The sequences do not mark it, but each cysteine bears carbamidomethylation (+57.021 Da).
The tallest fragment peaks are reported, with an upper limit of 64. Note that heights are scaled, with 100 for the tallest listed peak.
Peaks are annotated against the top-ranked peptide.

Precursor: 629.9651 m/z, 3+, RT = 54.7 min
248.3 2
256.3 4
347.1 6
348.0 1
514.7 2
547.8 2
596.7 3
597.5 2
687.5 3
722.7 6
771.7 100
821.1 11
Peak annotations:
mz,ion
687.5,y(12)(2+)
771.7,y(14)(2+)
514.7,y(14)(3+)
821.1,y(15)(2+)
248.3,b(2)
347.1,b(3)
Matches:
1. SCVPAPRPSAPDLS[Phospho]PTR (0.70)
2. SCVPAPRPS[Phospho]APDLSPTR (0.15)
3. SCVPAPRPSAPDLSPT[Phospho]R (0.05)

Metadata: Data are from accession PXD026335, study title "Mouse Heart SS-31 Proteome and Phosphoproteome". Taxonomy: Mus musculus. Proteins were proteolysed with trypsin. The peptide ions were fragmented by CID. Low-resolution MS/MS; allow 0.5 m/z on fragment masses.